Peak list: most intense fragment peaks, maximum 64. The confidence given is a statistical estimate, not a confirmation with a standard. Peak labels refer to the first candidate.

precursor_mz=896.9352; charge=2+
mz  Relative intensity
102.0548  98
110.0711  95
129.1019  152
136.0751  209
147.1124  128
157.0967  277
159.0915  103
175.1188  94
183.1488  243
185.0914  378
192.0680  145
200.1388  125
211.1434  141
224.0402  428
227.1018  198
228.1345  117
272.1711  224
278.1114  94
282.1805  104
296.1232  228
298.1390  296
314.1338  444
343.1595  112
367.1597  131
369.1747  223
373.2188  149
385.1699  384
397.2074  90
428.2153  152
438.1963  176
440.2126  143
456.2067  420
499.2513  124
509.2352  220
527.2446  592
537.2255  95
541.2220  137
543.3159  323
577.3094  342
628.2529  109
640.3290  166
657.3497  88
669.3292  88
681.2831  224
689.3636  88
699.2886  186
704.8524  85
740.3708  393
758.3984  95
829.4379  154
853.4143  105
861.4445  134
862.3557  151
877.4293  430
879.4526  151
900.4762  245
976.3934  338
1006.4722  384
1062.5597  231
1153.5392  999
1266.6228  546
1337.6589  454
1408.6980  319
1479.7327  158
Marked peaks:
175.12,y1 +R
272.17,y2 +P
373.22,y3 +T
577.31,y5 +GF
740.37,y6 +Y
877.43,y7 +H
1006.47,y8 +E
1153.54,y9 +F
1266.62,y10 +I
1337.66,y11 +A
669.33,y11(2+)
1408.70,y12 +A
704.85,y12(2+)
1479.73,y13 +A
853.41,y15(2+) +PE
185.09,b2 +SP
314.13,b3 +E
385.17,b4 +A
456.21,b5 +A
527.24,b6 +A
640.33,b7 +I
296.12,b3-H2O
367.16,b4-H2O
438.20,b5-H2O
509.24,b6-H2O
157.10,a2
428.22,a5
499.25,a6
227.10,int(PE)
298.14,int(PEA)
343.16,int(EAAA)
369.17,int(PEAA)
440.21,int(PEAAA)
102.05,immonium E
110.07,immonium H
136.08,immonium Y
ID: SPEAAAIFEHYGFTPR
Reliability: almost certain, 99%
PTMs: none
Precursor error: -1.2 ppm
Cleavages seen: 14 of 15
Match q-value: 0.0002
Neutral mass: 1791.856 Da

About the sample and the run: Proteins were subjected to digestion with trypsin. The instrument in this experiment was Q Exactive HF.